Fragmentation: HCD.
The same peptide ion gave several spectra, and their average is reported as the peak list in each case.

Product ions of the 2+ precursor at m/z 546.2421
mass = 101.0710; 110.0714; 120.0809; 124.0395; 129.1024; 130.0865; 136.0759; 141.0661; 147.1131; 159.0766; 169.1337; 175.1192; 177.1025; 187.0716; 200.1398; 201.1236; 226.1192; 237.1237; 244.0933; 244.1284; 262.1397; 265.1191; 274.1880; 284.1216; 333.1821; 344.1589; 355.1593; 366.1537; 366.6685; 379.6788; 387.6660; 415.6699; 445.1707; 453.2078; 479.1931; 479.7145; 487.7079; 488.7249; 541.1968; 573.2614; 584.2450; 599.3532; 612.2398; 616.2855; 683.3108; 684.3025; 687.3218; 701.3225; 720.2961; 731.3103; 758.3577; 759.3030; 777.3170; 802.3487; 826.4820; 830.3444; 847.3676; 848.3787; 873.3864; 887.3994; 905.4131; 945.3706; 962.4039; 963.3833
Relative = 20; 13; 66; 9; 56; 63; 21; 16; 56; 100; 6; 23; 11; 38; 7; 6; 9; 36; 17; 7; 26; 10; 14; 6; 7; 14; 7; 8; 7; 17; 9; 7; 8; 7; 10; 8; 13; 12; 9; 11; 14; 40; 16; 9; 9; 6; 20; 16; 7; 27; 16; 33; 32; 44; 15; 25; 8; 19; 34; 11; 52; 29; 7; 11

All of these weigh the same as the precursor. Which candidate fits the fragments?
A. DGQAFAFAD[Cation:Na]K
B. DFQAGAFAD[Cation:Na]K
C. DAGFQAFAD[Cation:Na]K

C, namely DAGFQAFAD[Cation:Na]K. Matched b and y ions stand at 6 for A, 7 for B and 12 for C.

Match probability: 0.99
Fragment ions: 147.11 [y(1)], 284.12 [y(2)], 355.16 [y(3)], 573.26 [y(5)], 701.32 [y(6)], 848.38 [y(7)], 905.41 [y(8)], 453.21 [y(8) 2+], 488.72 [y(9) 2+], 187.07 [b(2)], 244.09 [b(3)], 945.37 [b(9)], 129.10 [y(1)-H2O], 130.09 [y(1)-NH3], 683.31 [y(6)-H2O], 684.30 [y(6)-NH3], 887.40 [y(8)-H2O], 720.30 [b(7)-NH3], 159.08 [a(2)], 101.07 [Q immonium], 120.08 [F immonium]